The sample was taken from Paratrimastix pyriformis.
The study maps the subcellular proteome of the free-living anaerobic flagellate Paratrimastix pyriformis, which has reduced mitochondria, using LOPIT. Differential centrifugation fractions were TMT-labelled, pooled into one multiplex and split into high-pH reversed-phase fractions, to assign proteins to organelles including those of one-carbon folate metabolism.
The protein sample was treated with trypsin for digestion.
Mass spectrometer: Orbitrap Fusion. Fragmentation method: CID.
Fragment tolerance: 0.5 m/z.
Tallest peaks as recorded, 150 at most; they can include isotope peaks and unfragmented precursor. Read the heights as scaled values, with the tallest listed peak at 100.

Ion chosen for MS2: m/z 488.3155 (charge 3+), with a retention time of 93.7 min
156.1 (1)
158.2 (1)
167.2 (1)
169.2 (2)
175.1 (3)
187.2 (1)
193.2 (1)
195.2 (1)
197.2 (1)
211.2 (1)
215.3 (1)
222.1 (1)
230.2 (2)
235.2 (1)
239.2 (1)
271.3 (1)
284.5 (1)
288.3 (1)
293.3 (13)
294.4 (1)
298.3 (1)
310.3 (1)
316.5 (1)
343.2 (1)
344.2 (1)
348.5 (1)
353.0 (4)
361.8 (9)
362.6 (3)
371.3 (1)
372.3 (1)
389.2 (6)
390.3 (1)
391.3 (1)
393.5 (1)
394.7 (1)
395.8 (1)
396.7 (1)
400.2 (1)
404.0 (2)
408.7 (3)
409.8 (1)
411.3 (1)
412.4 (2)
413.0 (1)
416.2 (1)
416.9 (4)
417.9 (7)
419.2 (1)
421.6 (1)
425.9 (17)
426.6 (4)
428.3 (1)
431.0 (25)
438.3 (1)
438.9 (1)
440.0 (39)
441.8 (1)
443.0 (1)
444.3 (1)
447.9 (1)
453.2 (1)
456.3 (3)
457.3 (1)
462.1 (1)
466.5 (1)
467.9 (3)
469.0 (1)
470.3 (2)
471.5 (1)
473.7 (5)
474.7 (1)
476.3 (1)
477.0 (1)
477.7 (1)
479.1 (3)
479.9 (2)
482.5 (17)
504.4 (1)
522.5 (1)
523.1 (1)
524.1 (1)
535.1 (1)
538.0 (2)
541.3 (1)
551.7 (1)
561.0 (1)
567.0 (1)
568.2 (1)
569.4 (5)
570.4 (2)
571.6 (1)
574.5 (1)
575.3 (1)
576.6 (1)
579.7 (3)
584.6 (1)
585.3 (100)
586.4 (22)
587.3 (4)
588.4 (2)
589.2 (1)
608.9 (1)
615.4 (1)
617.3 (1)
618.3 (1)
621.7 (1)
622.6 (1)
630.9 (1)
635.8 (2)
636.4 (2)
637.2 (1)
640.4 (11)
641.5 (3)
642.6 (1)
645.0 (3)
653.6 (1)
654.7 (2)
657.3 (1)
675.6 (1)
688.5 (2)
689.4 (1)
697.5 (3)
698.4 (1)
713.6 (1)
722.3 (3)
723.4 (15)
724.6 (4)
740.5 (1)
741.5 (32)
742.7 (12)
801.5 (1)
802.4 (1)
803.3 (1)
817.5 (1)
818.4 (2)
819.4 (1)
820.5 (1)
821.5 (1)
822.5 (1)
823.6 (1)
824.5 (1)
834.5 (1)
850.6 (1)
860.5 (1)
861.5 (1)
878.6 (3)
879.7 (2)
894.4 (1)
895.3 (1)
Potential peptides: {"[TMT6plex]-LLLATHPVTLR": "confident"}
Mods: a TMT 6/10/11-plex tag on the N-terminus; Theoretical neutral mass: 1461.9234 Da; Error: +0.9 ppm; Intensity explained: 67%; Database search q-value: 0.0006; Measured neutral mass: 1461.925 Da; Order not shown by the fragments: L1-L2, P7-V8, T9-L10
Labelled peaks: 175.1 -> y1; 293.3 -> y5²⁺; 361.8 -> y6²⁺; 389.2 -> y3; 390.3 -> y3 iso1; 431.0 -> b6-H2O²⁺; 440.0 -> b6²⁺; 456.3 -> b2; 457.3 -> b2 iso1; 470.3 -> y4-H2O; 471.5 -> y4-H2O iso1; 482.5 -> precursor-H2O³⁺; 569.4 -> b3; 570.4 -> b3 iso1; 585.3 -> y5; 586.4 -> y5 iso1; 640.4 -> b4; 641.5 -> b4 iso1; 645.0 -> b10²⁺; 722.3 -> y6; 723.4 -> b5-H2O; 724.6 -> b5-H2O iso1; 741.5 -> b5; 878.6 -> b6; 879.7 -> b6 iso1